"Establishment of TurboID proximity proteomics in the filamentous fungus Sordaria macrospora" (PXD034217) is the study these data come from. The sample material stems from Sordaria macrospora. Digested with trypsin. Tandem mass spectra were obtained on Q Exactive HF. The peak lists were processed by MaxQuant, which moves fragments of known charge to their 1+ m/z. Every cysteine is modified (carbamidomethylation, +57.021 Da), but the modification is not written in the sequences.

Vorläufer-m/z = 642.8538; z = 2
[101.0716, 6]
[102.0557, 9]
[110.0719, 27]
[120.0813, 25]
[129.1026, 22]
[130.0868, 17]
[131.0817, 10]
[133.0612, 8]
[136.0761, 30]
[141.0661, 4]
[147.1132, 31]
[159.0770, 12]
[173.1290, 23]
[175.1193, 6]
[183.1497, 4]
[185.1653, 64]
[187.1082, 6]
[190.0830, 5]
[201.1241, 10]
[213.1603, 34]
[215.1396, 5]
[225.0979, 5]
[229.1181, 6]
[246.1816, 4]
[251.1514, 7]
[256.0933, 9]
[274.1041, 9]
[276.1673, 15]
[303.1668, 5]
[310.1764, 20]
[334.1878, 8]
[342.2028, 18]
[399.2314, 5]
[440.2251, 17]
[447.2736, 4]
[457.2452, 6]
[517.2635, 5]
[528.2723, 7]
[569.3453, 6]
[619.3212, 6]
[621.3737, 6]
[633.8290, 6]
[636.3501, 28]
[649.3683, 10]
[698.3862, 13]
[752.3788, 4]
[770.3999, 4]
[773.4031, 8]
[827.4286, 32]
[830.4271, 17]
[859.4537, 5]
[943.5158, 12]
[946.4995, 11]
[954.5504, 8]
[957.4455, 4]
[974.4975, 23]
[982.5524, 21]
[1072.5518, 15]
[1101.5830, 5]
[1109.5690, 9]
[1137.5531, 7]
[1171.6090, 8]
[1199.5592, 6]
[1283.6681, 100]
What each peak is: [(133.0612, "y1"), (190.0830, "y2"), (303.1668, "y3"), (440.2251, "y4"), (636.3501, "y6"), (773.4031, "y7"), (830.4271, "y8"), (943.5158, "y9"), (1072.5518, "y10"), (1171.6090, "y11"), (213.1603, "b2"), (342.2028, "b3"), (649.3683, "b6"), (982.5524, "b9"), (619.3212, "y6-NH3"), (528.2723, "y10-NH3 2+"), (185.1653, "a2"), (621.3737, "a6"), (954.5504, "a9"), (334.1878, "internal HPV"), (447.2736, "internal PVHL"), (102.0557, "immonium E"), (110.0719, "immonium H")]
Peptide call: LVELGHPVHLGN
Est. probability: 0.99
Theoretical neutral mass: 1283.6986 Da
Error: -4.3 ppm
Share of listed intensity explained: 39%
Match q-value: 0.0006
Protein match: Uncharacterized protein (SMACR_06411, A0A8S8ZEP7)
Location: 214-225
Precursor neutral mass: 1283.693 Da
Specificity: one end was not made by the enzyme